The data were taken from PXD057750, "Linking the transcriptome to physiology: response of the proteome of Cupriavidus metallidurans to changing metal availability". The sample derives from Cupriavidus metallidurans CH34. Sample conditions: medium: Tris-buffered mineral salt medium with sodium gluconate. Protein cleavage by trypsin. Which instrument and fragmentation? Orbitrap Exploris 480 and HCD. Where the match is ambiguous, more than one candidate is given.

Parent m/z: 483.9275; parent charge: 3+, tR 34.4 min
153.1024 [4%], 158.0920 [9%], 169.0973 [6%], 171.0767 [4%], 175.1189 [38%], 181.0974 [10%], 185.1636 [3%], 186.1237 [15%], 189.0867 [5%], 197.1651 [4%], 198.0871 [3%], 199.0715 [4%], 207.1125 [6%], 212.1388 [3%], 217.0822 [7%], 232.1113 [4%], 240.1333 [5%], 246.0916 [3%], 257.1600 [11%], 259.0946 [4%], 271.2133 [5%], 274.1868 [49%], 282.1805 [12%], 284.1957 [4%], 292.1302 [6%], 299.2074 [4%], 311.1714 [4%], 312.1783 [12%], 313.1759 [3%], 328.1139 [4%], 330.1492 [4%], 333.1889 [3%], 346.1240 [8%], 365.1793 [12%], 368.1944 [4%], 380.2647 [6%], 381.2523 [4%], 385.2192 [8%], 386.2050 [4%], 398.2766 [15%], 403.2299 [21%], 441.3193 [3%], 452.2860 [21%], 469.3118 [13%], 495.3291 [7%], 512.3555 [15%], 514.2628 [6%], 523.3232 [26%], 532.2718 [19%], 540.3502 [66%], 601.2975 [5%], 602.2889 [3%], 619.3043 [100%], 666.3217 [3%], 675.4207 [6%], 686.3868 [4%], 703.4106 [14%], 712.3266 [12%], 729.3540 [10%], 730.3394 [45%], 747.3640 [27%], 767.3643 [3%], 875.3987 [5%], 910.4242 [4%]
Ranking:
1) [Carbamidomethyl]-KLVAAYQSEEVR 75%
2) K[Carbamidomethyl]LVAAYQSEEVR 10%
Protein match: Lipoprotein (metQ, Q1LDX5)
Residues: 244-255
Taxon: Cupriavidus metallidurans
Observed mass: 1448.761 Da
Fragment assignments for the first candidate: y1 at 175.1189, y2 at 274.1868, y3 at 403.2299, y4 at 532.2718, y5 at 619.3043, y6 at 747.3640, y7 at 910.4242, b1 at 186.1237, b2 at 299.2074, b3 at 398.2766, b4 at 469.3118, b5 at 540.3502, b6 at 703.4106, y1-17 at 158.0920, y2-17 at 257.1600, y3-18 at 385.2192, y3-17 at 386.2050, y4-18 at 514.2628, y5-18 at 601.2975, y6-18 at 729.3540, y6-17 at 730.3394, y6-18^2 at 365.1793, b2-17 at 282.1805, b3-18 at 380.2647, b3-17 at 381.2523, b4-17 at 452.2860, b5-17 at 523.3232, b6-17 at 686.3868, a2 at 271.2133, a4 at 441.3193, a5 at 512.3555, a6 at 675.4207, int. SE-28 at 189.0867, int. SE-18 at 199.0715, int. SE at 217.0822, int. EE at 259.0946, int. LVA at 284.1957, int. YQ at 292.1302, int. SEE-18 at 328.1139, int. SEE at 346.1240